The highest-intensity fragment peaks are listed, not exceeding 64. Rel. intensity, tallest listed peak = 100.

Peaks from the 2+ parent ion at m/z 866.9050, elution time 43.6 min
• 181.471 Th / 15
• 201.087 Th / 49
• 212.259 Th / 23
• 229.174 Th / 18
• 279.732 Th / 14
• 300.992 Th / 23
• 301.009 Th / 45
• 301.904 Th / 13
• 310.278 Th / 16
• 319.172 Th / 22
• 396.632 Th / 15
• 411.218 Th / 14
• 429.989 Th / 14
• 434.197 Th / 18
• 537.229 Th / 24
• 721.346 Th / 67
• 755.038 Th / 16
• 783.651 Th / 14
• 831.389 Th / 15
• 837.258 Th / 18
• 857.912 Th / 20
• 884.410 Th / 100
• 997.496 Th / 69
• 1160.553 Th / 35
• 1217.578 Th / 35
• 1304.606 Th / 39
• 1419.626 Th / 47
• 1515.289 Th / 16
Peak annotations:
319.17,y3
434.20,y4
721.35,y6
884.41,y7
997.50,y8
1160.55,y9
1217.58,y10
1304.61,y11
1419.63,y12
201.09,b2
831.39,b8-18
Shortlist:
1. EAIDSGYIYSK(+72.02)DGSR (probable)
Molecular formula: C74H113N19O29
Monoisotopic mass: 1731.7952 Da
Explained intensity: 61%
Bond coverage: 10 of 14
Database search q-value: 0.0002

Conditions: The biological source of the sample is Frankliniella sp. BIOUG14947-G11. Sample conditions: material: whole insect; extract: anti-lactyllysine immunoaffinity enrichment. Peptides were produced with trypsin as the protease. Acquisition: HCD on Q Exactive HF.